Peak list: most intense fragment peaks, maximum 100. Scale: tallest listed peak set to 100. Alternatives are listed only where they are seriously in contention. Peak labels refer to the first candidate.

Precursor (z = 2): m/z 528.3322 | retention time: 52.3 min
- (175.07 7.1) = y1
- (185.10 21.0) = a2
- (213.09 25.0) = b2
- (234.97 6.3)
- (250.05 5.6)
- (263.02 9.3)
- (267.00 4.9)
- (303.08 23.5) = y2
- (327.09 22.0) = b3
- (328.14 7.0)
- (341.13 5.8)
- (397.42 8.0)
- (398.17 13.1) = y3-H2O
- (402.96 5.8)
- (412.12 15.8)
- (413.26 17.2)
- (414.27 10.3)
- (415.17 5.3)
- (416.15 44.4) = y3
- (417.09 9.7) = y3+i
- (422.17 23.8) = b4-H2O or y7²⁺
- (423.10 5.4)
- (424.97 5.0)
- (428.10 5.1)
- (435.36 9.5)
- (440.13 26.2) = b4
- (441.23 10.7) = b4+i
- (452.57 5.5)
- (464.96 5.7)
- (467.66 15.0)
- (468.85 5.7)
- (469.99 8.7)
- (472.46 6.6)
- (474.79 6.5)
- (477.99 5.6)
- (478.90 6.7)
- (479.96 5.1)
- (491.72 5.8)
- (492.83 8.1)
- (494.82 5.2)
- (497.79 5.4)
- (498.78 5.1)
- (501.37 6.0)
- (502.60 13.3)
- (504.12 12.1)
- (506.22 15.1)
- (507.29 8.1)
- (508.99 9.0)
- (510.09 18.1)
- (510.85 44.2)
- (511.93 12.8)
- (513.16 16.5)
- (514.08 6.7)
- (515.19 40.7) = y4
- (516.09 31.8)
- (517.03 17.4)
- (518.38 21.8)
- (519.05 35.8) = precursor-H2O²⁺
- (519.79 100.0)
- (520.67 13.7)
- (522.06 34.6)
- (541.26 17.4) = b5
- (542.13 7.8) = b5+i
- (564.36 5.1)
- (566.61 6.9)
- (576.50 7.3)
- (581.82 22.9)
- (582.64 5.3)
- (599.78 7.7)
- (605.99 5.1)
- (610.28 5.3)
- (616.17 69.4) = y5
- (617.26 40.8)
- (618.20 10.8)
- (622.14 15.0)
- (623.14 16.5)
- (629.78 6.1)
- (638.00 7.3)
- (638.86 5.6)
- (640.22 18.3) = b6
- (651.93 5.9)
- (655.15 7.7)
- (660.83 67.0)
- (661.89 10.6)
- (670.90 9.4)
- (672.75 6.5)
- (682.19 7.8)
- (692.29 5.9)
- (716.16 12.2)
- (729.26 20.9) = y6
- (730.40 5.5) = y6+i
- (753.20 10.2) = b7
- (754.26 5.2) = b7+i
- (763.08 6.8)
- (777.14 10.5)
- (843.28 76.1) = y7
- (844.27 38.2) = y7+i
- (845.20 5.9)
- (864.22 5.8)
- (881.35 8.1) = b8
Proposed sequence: VLNITVLQR (confidence 50%); else VLNLTVLQR (confidence 50%)
Precursor neutral mass: 1054.650 Da

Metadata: Protease: trypsin. Fragmentation method: CID. Fragments were measured at unit resolution, so match them within 0.5 m/z.